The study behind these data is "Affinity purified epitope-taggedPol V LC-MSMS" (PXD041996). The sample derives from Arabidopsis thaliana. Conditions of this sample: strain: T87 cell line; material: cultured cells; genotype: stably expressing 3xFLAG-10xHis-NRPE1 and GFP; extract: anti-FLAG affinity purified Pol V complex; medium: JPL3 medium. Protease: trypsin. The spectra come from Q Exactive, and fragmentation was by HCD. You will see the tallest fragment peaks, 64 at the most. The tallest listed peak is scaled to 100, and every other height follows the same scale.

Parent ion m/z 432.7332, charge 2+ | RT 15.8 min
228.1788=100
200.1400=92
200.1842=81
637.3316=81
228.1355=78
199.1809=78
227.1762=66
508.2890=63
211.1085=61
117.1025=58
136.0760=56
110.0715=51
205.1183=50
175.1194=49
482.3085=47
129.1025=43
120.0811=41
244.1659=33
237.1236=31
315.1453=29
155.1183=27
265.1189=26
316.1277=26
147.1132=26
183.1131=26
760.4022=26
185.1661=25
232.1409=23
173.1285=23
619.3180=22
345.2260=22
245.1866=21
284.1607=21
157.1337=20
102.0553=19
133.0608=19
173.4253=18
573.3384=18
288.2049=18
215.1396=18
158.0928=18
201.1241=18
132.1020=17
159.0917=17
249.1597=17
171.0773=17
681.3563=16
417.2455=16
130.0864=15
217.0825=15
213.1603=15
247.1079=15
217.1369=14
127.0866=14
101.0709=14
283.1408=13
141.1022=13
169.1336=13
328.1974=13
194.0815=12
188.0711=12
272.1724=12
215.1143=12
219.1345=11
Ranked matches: {"NLEYLGR": "secure"}
Modified residues: none
Elemental formula: C38H61N11O12
Monoisotopic mass: 863.4501 Da
Share of listed intensity explained: 31%
Neutral mass: 863.452 Da
Cleavage: one end was not made by the enzyme
Peak assignments: 102.0553 = imm(E), 136.0760 = imm(Y), 158.0928 = y1-NH3, 175.1194 = y1, 200.1400 = a2, 211.1085 = b2-NH3, 215.1143 = y2-NH3, 228.1355 = b2, 232.1409 = y2, 328.1974 = y3-NH3, 345.2260 = y3, 508.2890 = y4, 619.3180 = y5-H2O, 637.3316 = y5